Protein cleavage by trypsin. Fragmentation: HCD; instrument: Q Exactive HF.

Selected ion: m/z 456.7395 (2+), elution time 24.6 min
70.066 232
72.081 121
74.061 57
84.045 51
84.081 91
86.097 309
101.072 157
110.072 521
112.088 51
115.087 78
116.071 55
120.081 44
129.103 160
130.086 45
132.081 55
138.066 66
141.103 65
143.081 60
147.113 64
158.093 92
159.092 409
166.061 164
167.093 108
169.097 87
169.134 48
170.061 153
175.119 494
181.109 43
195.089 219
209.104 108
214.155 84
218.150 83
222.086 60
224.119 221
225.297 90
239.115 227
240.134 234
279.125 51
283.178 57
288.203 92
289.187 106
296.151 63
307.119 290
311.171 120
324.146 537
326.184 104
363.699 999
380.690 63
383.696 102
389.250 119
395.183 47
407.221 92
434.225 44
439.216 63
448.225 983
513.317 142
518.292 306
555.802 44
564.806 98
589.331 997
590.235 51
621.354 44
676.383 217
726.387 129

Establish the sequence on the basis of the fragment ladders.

Precursor (2+) at m/z 456.7395: neutral mass 911.464 Da.

Reading the y ions from the C-terminus, with water plus a proton (19.018) as the start:
y1 175.119: +156.101 = R
y2 288.203: +113.084 = L/I
y3 389.250: +101.047 = T
y4 518.292: +129.042 = E
y5 589.331: +71.039 = A
y6 726.387: +137.056 = H
From the final y ion to the whole peptide (MH+): 186.08 = W

b series, read from the N-terminus, beginning at a proton (1.007):
b2 324.146: +323.139 = a gap that fits H + W (order open)
b3 395.183: +71.037 = A

Peptide match WHAETLR; calc. mass 911.461 Da. Caveat: nothing in these steps tells L from I.

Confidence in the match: 99%
What each peak is:
74.061	immonium T
84.045	immonium E-H2O
86.097	immonium L/I
110.072	immonium H
112.088	immonium R-NH3
158.093	y1-NH3+
159.092	immonium W
175.119	y1+
181.109	internal HA-CO
209.104	internal HA
288.203	y2+
296.151	a2+
324.146	b2+
363.699	y6++
389.250	y3+
395.183	b3+
448.225	p-NH3++
518.292	y4+
589.331	y5+
726.387	y6+